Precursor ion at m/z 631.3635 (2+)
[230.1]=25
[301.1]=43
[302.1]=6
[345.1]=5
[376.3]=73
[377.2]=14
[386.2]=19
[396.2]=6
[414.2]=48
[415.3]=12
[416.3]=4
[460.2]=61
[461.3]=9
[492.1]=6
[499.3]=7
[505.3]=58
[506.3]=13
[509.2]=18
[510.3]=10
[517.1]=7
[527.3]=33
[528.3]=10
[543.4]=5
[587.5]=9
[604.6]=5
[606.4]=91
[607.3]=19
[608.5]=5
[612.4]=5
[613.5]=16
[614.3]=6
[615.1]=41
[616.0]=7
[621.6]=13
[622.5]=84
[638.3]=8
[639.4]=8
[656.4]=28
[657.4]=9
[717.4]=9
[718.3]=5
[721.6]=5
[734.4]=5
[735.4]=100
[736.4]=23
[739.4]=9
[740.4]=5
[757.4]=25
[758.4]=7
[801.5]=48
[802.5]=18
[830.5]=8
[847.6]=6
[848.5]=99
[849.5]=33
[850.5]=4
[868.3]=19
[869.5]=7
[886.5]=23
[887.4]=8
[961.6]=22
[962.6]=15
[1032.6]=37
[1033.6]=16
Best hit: TQAILETEK(tmt) [0.99]
Precursor mass error: -0.3 ppm; Bonds covered: 7 of 8; Protein's organism: Synechococcus elongatus; Measured neutral mass: 1260.712 Da; Order not fixed by the main ion series: T1-Q2
Peak labels:
b2+ 230.1
b3+ 301.1
y1+ 376.3
y1+ iso1 377.2
a4+ 386.2
b4-H2O+ 396.2
b4+ 414.2
b4+ iso1 415.3
a5+ 499.3
y2+ 505.3
y2+ iso1 506.3
b5-H2O+ 509.2
b5+ 527.3
b5+ iso1 528.3
y3+ 606.4
y3+ iso1 607.3
parent-H2O++ 622.5
b6-H2O+ 638.3
b6+ 656.4
b6+ iso1 657.4
y4-H2O+ 717.4
y4+ 735.4
y4+ iso1 736.4
b7-H2O+ 739.4
b7+ 757.4
b7+ iso1 758.4
y5-H2O+ 830.5
y5+ 848.5
y5+ iso1 849.5
b8-H2O+ 868.3
b8+ 886.5
b8+ iso1 887.4
y6+ 961.6
y6+ iso1 962.6
y7+ 1032.6
y7+ iso1 1033.6

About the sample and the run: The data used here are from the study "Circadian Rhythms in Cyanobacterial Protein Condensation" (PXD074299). Sample origin: Synechococcus elongatus PCC 7942 = FACHB-805. Experimental condition: strain: PCC 7942; time: dawn; extract: insoluble pellet fraction. Digest: trypsin. Run on Orbitrap Fusion Lumos, fragmented with CID. Fragment m/z values are accurate only to about 0.5.